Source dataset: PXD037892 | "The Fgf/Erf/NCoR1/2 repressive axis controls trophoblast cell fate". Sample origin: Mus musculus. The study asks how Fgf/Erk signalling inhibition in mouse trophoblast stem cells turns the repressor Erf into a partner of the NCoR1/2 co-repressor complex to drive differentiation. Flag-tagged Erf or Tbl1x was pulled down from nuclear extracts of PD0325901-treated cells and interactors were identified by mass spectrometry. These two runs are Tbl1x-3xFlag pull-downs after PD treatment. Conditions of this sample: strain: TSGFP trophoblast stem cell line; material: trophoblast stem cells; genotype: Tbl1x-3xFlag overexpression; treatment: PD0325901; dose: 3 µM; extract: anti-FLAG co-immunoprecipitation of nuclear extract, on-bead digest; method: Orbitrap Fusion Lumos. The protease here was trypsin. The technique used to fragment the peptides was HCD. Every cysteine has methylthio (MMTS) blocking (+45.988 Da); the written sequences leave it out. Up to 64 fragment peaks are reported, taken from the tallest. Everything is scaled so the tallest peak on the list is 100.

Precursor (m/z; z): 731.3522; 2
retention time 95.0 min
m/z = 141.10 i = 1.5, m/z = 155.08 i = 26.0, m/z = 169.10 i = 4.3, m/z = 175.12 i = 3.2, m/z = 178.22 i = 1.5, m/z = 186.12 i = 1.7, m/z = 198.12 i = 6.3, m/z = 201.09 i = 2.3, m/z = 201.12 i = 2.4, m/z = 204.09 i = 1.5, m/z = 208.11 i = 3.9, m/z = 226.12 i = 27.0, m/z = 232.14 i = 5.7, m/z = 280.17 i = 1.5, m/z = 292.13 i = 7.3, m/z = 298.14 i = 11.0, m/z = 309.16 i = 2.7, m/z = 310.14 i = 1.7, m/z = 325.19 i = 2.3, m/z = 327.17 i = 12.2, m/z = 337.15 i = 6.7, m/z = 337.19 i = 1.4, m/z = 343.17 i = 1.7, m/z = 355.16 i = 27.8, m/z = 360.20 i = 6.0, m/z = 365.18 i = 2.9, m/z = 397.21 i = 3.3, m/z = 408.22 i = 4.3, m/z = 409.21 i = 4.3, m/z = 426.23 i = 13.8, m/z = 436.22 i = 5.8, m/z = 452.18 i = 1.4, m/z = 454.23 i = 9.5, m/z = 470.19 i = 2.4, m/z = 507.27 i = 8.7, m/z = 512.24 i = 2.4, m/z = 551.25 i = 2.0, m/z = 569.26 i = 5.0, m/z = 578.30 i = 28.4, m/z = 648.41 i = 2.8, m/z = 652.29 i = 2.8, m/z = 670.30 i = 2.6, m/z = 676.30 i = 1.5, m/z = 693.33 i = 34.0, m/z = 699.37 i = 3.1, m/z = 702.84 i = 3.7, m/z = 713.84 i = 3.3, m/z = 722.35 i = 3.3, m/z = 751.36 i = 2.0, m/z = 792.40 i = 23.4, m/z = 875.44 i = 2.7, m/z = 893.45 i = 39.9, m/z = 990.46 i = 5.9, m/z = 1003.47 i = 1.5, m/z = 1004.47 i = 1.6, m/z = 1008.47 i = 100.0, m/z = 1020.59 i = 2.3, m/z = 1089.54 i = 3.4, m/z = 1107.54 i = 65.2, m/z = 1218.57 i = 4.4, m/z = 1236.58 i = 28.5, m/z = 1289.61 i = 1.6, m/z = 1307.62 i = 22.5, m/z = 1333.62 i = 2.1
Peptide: GPAEVDTVDAFQGR (99%)
Mods: none
Monoisotopic mass: 1460.6896 Da
Share of listed intensity explained: 91%
Cleavages seen: 13 of 13
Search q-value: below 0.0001
Organism: Mus musculus
Measured neutral mass: 1460.690 Da
Fragment assignments:
141.10 → int(PA-CO)
155.08 → b2
169.10 → int(PA)
175.12 → y1
198.12 → a3
201.09 → int(AE)
201.12 → int(TV)
208.11 → b3-H2O
226.12 → b3
232.14 → y2
298.14 → int(PAE)
327.17 → a4
337.15 → b4-H2O
343.17 → y3-NH3
355.16 → b4
360.20 → y3
397.21 → int(PAEV)
426.23 → a5
436.22 → b5-H2O
454.23 → b5
507.27 → y4
512.24 → int(PAEVD)
551.25 → b6-H2O
569.26 → b6
578.30 → y5
652.29 → b7-H2O
670.30 → b7
676.30 → y6-NH3
693.33 → y6
702.84 → y13++
722.35 → p-H2O++
751.36 → b8-H2O
792.40 → y7
875.44 → y8-H2O
893.45 → y8
990.46 → y9-H2O
1008.47 → y9
1089.54 → y10-H2O
1107.54 → y10
1218.57 → y11-H2O
1236.58 → y11
1289.61 → y12-H2O
1307.62 → y12